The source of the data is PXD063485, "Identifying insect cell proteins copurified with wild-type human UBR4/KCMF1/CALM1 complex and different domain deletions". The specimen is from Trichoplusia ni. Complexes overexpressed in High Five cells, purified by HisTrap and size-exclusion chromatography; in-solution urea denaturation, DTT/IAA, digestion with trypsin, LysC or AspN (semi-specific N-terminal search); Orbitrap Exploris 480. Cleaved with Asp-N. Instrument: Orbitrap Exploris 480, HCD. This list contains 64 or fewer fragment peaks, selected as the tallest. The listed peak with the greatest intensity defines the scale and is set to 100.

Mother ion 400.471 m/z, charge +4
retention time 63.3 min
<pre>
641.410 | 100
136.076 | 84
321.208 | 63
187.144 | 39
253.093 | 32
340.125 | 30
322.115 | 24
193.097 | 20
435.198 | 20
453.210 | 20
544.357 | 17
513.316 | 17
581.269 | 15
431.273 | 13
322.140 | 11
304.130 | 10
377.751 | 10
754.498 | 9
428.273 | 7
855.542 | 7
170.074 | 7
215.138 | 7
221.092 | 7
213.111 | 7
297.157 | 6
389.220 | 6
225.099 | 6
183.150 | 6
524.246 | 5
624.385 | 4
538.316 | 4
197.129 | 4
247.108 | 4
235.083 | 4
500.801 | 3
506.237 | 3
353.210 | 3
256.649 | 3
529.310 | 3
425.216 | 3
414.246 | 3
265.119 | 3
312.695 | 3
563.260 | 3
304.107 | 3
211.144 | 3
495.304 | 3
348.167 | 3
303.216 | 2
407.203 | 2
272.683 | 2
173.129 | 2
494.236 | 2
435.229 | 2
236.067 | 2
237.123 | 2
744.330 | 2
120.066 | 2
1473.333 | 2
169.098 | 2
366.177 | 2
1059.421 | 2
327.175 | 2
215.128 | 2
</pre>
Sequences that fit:
1. DHSLAGYTLPLQRK (prob. 0.99)
PTMs: none | Formula: C71H115N21O21 | Intensity explained: 89% | Source protein: Ataxin-2-like protein (LOC113495904, A0A7E5VQT9) | Location: 197-210 | Species: Trichoplusia ni | Neutral mass: 1597.855 Da | Residues the ladder does not order: D1-H2, R13-K14
Marked peaks: immonium Y = 136.08, int(LP-CO) = 183.15, int(TL-CO) = 187.14, int(GY-CO) = 193.10, int(TL-H2O) = 197.13, int(LP) = 211.14, int(TL) = 215.14, int(GY) = 221.09, a2 = 225.10, b2-H2O = 235.08, int(YT-CO) = 237.12, int(YT-H2O) = 247.11, b2 = 253.09, int(YT) = 265.12, y4(2+) = 272.68, y2 = 303.22, int(GYT-H2O) = 304.13, y5-NH3(2+) = 312.70, y5(2+) = 321.21, b3-H2O = 322.12, int(GYT) = 322.14, b3 = 340.13, y6(2+) = 377.75, y3-NH3 = 414.25, a4 = 425.22, y7(2+) = 428.27, y3 = 431.27, b4-H2O = 435.20, b4 = 453.21, int(PLQR) = 495.30, y8-H2O(2+) = 500.80, b5-H2O = 506.24, b5 = 524.25, y9-H2O(2+) = 529.31, y9(2+) = 538.32, y4 = 544.36, b6-H2O = 563.26, b6 = 581.27, y5-NH3 = 624.39, y5 = 641.41, b7 = 744.33, y6 = 754.50, y7 = 855.54